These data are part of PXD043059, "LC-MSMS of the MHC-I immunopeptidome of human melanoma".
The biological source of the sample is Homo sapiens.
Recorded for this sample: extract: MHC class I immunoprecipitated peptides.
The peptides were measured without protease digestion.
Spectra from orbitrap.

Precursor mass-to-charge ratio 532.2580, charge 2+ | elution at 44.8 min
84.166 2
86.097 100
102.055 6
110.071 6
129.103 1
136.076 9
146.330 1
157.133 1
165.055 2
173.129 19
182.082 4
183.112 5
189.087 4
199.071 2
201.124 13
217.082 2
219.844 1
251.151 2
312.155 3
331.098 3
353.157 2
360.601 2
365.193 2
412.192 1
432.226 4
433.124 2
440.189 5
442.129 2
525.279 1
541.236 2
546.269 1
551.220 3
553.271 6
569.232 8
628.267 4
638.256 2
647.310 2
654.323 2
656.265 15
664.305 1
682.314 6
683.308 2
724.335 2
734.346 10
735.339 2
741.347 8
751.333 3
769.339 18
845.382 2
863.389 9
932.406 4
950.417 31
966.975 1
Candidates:
1. ISESTNHIY - 99%
PTMs: none
Elemental formula: C46H70N12O17
Share of listed intensity explained: 79%
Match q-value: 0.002
From protein: Mast/stem cell growth factor receptor Kit (KIT, P10721)
Residues: 928-936
Taxon: Homo sapiens
Order not shown by the fragments: none
Fragment annotation:
  182.082 y1
  432.226 y3
  546.269 y4
  647.310 y5
  734.346 y6
  863.389 y7
  950.417 y8
  201.124 b2
  769.339 b7
  845.382 y7-H2O
  932.406 y8-H2O
  183.112 b2-H2O
  312.155 b3-H2O
  751.333 b7-H2O
  173.129 a2
  741.347 a7
  189.087 internal ST
  199.071 internal SE-H2O
  217.082 internal SE
  251.151 internal HI
  353.157 internal TNH
  365.193 internal NHI
  440.189 internal STNH
  86.097 immonium L/I
  102.055 immonium E
  110.071 immonium H
  136.076 immonium Y